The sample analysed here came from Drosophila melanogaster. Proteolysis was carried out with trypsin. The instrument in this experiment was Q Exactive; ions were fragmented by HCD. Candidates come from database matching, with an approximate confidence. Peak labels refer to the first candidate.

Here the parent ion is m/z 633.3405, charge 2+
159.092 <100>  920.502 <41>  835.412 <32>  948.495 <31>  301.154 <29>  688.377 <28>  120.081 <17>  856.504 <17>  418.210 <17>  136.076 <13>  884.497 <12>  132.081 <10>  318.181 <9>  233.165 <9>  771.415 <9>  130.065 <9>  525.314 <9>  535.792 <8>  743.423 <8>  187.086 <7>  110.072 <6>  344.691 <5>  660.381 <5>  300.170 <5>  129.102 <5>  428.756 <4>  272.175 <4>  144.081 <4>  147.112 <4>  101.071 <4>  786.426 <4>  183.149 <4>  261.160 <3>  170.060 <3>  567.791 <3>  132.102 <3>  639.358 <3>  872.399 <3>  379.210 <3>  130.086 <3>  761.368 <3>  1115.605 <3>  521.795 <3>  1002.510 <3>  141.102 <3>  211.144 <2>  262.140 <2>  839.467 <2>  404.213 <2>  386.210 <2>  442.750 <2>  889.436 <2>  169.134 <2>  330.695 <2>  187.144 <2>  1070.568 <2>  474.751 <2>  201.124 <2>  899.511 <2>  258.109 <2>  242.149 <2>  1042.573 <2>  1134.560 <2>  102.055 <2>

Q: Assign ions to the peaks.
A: y(1) at 132.10, immonium Y at 136.08, immonium W at 159.09, internal-PL-28 at 183.15, internal-LS at 201.12, internal-PL at 211.14, y(2)-18 at 300.17, y(2) at 318.18, b(6)^2+ at 344.69, b(7)^2+ at 418.21, b(8)^2+ at 474.75, b(5) at 525.31, b(9)^2+ at 567.79, a(6) at 660.38, b(6) at 688.38, b(7)-64 at 771.42, b(7) at 835.41, b(8)-64 at 884.50, a(8) at 920.50, b(8) at 948.50

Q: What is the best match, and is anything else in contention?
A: RPLSAYM[Oxidation]LWL (prob. 0.98)

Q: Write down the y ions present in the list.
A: y1 and y2.

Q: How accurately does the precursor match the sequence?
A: Theory gives m/z 633.3392; the error is then +2.1 ppm.